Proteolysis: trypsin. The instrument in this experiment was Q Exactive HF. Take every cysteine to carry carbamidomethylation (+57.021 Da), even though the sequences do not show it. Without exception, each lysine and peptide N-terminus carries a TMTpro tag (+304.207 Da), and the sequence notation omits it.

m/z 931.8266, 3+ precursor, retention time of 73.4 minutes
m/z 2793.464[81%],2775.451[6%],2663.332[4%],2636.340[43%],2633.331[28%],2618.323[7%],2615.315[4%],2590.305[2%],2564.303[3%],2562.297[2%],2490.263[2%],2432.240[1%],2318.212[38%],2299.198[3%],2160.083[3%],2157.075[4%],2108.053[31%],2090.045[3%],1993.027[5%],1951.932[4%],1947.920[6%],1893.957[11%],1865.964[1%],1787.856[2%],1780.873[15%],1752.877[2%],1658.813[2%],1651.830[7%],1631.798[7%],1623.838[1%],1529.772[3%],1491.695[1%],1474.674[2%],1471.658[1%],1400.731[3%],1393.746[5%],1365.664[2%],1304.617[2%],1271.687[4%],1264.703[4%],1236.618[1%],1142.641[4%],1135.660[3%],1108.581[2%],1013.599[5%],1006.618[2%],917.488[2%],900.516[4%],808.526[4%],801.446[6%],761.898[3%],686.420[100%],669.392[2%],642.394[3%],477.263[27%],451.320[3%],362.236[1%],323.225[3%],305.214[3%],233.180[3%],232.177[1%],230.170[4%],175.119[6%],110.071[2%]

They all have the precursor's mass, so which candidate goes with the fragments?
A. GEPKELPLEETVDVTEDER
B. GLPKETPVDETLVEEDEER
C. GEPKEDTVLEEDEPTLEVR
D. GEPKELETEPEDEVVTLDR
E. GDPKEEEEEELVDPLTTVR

(E)

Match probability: 0.99
Explained peaks:
175.119  y1
305.214  intact tag
362.236  b1
477.263  b2
669.392  y6-NH3
686.420  y6
761.898  b8++
801.446  y7
900.516  y8
917.488  internal PKEEE
1006.618  b4
1013.599  y9
1135.660  b5
1142.641  y10
1264.703  b6
1271.687  y11
1393.746  b7
1400.731  y12
1529.772  y13
1623.838  a9
1651.830  b9
1658.813  y14
1752.877  a10
1780.873  b10
1787.856  y15
1865.964  a11
1893.957  b11
1993.027  b12
2090.045  b13-H2O
2108.053  b13
2299.198  y17-H2O
2432.240  y18
2793.464  precursor